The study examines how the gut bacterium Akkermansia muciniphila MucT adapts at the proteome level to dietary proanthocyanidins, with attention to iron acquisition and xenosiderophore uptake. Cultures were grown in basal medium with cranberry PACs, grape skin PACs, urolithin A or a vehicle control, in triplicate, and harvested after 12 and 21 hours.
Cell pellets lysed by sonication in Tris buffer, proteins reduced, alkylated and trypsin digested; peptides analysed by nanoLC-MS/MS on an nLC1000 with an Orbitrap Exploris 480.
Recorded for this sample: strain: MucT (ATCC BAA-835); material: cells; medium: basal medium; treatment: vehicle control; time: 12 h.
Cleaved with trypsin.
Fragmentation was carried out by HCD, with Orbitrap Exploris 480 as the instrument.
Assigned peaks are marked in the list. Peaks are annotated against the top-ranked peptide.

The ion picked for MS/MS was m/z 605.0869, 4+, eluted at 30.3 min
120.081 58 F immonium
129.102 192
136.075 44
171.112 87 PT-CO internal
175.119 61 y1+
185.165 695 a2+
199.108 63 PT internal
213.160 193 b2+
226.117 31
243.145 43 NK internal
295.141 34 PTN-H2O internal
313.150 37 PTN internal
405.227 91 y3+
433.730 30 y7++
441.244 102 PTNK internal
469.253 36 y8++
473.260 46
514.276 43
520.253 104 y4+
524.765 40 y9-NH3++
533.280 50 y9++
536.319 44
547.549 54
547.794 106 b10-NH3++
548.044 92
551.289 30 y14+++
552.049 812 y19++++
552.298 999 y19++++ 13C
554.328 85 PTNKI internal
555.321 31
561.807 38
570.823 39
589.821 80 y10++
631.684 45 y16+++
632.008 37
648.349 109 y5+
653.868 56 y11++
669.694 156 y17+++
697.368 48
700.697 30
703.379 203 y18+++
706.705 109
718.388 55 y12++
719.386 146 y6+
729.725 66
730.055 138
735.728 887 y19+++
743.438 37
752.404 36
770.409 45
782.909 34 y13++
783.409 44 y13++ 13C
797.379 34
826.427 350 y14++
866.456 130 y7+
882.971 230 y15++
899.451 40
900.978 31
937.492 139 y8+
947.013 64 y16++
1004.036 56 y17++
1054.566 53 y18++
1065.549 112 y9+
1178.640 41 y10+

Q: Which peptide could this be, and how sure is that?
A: LVPTNKISEEKLQAFAKDMVR, firm